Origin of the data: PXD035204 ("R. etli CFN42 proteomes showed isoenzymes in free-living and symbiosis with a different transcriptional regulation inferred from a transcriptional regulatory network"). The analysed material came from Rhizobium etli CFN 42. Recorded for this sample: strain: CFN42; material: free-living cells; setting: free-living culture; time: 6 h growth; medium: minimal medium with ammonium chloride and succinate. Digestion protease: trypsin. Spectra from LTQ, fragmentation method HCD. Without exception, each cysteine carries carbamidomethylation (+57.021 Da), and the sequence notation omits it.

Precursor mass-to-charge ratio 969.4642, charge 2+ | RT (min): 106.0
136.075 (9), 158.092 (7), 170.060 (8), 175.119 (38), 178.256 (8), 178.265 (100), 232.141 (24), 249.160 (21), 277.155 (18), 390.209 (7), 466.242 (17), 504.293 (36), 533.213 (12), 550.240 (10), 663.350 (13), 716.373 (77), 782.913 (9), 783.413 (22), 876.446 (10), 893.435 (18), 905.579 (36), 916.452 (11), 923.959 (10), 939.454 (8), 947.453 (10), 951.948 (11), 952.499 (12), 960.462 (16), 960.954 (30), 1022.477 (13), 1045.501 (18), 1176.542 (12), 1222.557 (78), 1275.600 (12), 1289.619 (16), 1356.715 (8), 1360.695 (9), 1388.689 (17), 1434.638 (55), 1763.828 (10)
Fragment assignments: 136.075 (imm Y) | 158.092 (y_1-NH3) | 175.119 (y_1) | 232.141 (y_2) | 249.160 (a_2) | 277.155 (b_2) | 390.209 (y_4) | 504.293 (b_4) | 533.213 (y_5-NH3) | 550.240 (y_5) | 716.373 (b_6) | 893.435 (y_8) | 916.452 (b_8) | 960.462 (prec-H2O++) | 960.954 (prec-NH3++) | 1022.477 (y_9) | 1045.501 (b_9) | 1176.542 (b_10) | 1222.557 (y_11) | 1289.619 (b_11) | 1360.695 (a_12) | 1388.689 (b_12) | 1434.638 (y_13)
Rank 1: YLARPDAEEMLVCGTGR (confident)
Chemical formula: C81H132N24O27S2 | Explained intensity: 64% | Bond coverage: 11 of 16 | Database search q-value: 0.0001